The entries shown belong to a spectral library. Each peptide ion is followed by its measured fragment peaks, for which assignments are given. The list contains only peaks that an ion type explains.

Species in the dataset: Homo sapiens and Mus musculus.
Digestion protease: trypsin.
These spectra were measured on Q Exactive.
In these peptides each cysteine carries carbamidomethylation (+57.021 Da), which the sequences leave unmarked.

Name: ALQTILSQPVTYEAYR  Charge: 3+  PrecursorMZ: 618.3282
101.071,58 = Imm-Q
102.055,15 = Imm-E
136.075,49 = Imm-Y
157.133,40 = a2
169.133,52 = internal PV-CO
173.128,12 = internal LS-CO
175.118,23 = y1
183.112,9 = internal LS-H2O
185.128,16 = b2
187.144,38 = internal TI-CO
197.127,21 = internal PV
201.086,4 = internal EA
201.122,44 = internal LS
212.102,14 = internal QT-H2O
215.137,19 = internal TI
216.097,12 = internal SQ
230.112,5 = internal QT
235.106,4 = internal AY
280.165,9 = internal PVT-H2O
298.174,20 = internal PVT
313.186,13 = b3
325.185,8 = internal QPV
338.180,4 = y2
343.199,4 = internal LQT
396.223,20 = b4-H2O
409.218,19 = y3
414.233,11 = b4
490.738,7 = y8-H2O^2
499.751,14 = y8^2
509.307,17 = b5-H2O
527.314,9 = b5
538.257,20 = y4
640.399,4 = b6
701.322,33 = y5
802.368,100 = y6
901.432,11 = y7
998.491,64 = y8
Chance of being right: 99%

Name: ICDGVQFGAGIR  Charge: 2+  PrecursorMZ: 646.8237
101.071,8 = Imm-Q
120.081,20 = Imm-F
133.043,17 = Imm-C(cam)
175.119,29 = y1
246.126,20 = a2
272.124,9 = internal DGV
274.121,36 = b2
276.065,28 = internal CD
333.085,41 = internal CDG
345.221,11 = y3
389.146,14 = b3
416.260,7 = y4
432.152,18 = internal CDGV
446.169,9 = b4
473.281,42 = y5
590.284,7 = y11^2
620.350,62 = y6
731.382,17 = y7-NH3
748.408,96 = y7
847.474,12 = y8
904.498,61 = y9
1019.524,100 = y10
1179.551,32 = y11
Chance of being right: 99%

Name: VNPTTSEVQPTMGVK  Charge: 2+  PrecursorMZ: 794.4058
129.102,16 = y1-H2O
130.085,6 = y1-NH3
147.112,21 = y1
171.112,39 = internal PT-CO
181.097,17 = internal PT-H2O
186.123,5 = a2
197.091,19 = b2-NH3
199.107,47 = internal PT
214.118,53 = b2
217.082,5 = internal SE
228.134,7 = internal VQ
246.181,6 = y2
282.145,36 = internal PTT-H2O
300.155,5 = internal PTT
303.201,19 = y3
434.243,15 = y4
516.229,22 = internal PTTSE
580.291,7 = y11-NH3^2
615.298,18 = internal PTTSEV
632.342,100 = y6
687.855,38 = y13^2
742.389,7 = y7-H2O
743.366,51 = y7-NH3
760.400,31 = y7
859.470,57 = y8
988.520,29 = y9
1075.544,44 = y10
1176.593,52 = y11
1277.634,28 = y12
1374.681,26 = y13
1375.688,30 = y13+i
Chance of being right: 99%

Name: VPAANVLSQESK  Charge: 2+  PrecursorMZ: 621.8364
101.071,12 = Imm-Q
102.055,6 = Imm-E
129.102,38 = y1-H2O
130.086,11 = y1-NH3
141.102,45 = internal PA-CO
147.112,16 = y1
169.096,74 = internal PA
169.133,47 = a2
197.128,51 = b2
216.098,3 = internal SQ
234.144,48 = y2
240.133,49 = internal PAA
268.165,18 = b3
311.204,8 = a4
339.202,12 = b4
345.137,5 = internal SQE
345.177,7 = y3-H2O
354.177,22 = internal PAAN
363.186,13 = y3
425.250,14 = a5
436.218,13 = b5-NH3
453.245,42 = b5
474.222,4 = y4-NH3
491.244,11 = y4
552.312,4 = b6
560.261,4 = y5-H2O
563.790,17 = y11-NH3^2
572.302,100 = y11^2
578.276,61 = y5
691.361,73 = y6
790.428,27 = y7
904.470,36 = y8
975.510,53 = y9
1046.544,60 = y10
1143.590,17 = y11
Chance of being right: 99%

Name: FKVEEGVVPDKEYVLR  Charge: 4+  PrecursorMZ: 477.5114
102.055,10 = Imm-E
120.081,26 = Imm-F
136.075,10 = Imm-Y
169.133,10 = internal VP-CO
175.119,18 = y1
185.092,9 = internal PD-CO
197.128,11 = internal VP
201.122,4 = internal VE-CO
213.086,16 = internal PD
229.118,6 = internal VE
244.128,7 = b4-NH3^2
276.171,6 = b2
288.202,13 = y2
340.522,11 = y8^3
375.237,6 = b3
387.271,9 = y3
395.723,5 = y6-NH3^2
404.238,20 = y6^2
415.179,5 = internal VEEG
461.752,12 = y7^2
470.222,8 = internal PDKE
501.276,9 = y8-H2O^2
510.278,100 = y8^2
550.334,29 = y4
559.812,15 = y9^2
672.334,8 = b6-H2O
679.375,34 = y5
690.343,20 = b6
761.416,4 = a7
771.406,5 = b7-H2O
789.412,24 = b7
807.468,25 = y6
922.496,27 = y7
1019.552,7 = y8
Chance of being right: 98%